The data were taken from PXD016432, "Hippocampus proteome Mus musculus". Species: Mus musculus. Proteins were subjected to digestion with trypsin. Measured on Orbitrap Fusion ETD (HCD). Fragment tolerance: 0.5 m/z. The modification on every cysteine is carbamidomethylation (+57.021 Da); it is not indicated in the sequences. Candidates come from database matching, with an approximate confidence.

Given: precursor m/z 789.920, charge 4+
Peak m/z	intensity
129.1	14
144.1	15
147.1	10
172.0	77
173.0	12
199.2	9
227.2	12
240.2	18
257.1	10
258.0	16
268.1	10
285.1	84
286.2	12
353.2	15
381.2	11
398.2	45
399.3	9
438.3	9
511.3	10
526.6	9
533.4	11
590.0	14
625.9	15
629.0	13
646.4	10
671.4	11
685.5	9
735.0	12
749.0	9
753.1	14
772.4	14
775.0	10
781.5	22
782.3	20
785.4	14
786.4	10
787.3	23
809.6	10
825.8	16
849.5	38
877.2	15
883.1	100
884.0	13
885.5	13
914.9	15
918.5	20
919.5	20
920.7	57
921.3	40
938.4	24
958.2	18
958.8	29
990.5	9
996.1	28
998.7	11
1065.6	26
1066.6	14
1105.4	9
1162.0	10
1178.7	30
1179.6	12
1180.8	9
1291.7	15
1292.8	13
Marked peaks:
* 147.1 = y1 +K
* 438.3 = y3 +YQ
* 781.5 = y6 +ETL
* 918.5 = y7 +H
* 1065.6 = y8 +F
* 1178.7 = y9 +L
* 590.0 = y9^2
* 1291.7 = y10 +I
* 646.4 = y10^2
* 753.1 = y13^2 +GGV
* 809.6 = y14^2 +I
* 625.9 = y16^3 +PC
* 849.5 = y22^3
* 883.1 = y23^3 +T
* 920.7 = y24^3 +L
* 172.0 = b1 +[Carbamyl]-Q
* 285.1 = b2 +L
* 398.2 = b3 +L
* 511.3 = b4 +L
* 129.1 = y1-H2O
* 268.1 = b2-NH3
* 381.2 = b3-NH3
* 144.1 = a1
* 885.5 = a8
* 257.1 = a2 or y2-H2O
* 533.4 = y8^2 or y4-H2O
* 785.4 = p-H2O^4
* 399.3 = b3 iso1
* 1066.6 = y8 iso1
* 1179.6 = y9 iso1
* 1292.8 = y10 iso1
ID: [Carbamyl]-QLLLTADDRVNPCIGGVILFHETLYQK
Estimated probability: 90%
Monoisotopic mass: 3155.6438 Da | Matched intensity: 60% | Bonds covered: 15 of 26